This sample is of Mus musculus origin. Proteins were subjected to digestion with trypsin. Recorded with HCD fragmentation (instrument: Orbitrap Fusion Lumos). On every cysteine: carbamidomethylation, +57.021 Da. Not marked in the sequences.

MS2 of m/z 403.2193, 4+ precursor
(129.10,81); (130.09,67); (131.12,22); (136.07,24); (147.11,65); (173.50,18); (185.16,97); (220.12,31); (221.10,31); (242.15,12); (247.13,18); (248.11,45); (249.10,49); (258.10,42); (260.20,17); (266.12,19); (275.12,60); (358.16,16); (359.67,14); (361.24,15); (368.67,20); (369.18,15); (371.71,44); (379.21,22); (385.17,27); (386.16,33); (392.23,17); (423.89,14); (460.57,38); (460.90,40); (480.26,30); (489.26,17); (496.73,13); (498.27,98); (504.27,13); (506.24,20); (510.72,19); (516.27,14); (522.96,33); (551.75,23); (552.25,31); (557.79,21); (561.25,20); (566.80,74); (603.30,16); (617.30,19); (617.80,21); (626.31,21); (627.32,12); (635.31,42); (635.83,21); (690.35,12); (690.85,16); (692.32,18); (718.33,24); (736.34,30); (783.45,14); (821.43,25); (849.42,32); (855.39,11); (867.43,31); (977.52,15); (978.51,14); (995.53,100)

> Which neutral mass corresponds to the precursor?
Mass (neutral) 1608.848 Da, computed as (m/z − 1.00728) × 4.

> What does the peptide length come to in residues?
The peptide is 13 residues long.

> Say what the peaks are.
{"147.11": "y1 +K", "260.20": "y2 +L", "361.24": "y3 +T", "783.45": "y6 +RHE", "392.23": "y6++", "995.53": "y8 +PD", "498.27": "y8++", "566.80": "y9++ +H", "423.89": "y10+++ +H", "504.27": "y12+++ +IQ", "129.10": "y1-H2O", "130.09": "y1-NH3", "977.52": "y8-H2O", "978.51": "y8-NH3", "489.26": "y8-H2O++", "557.79": "y9-H2O++", "690.35": "y11-H2O++", "690.85": "y11-NH3++", "185.16": "a2", "379.21": "internal IQH", "506.24": "internal HPDR", "516.27": "internal IQHH", "736.34": "internal PDRHET"}

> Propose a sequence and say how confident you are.
VIQHHPDRHETLK
Match confidence: secure, 99%

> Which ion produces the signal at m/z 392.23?
m/z: 392.23 | Ion: y6++ | Description: the last 6 residues (RHETLK), charge 2+

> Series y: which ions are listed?
y1, y2, y3, y6, y8, y9, y10 and y12.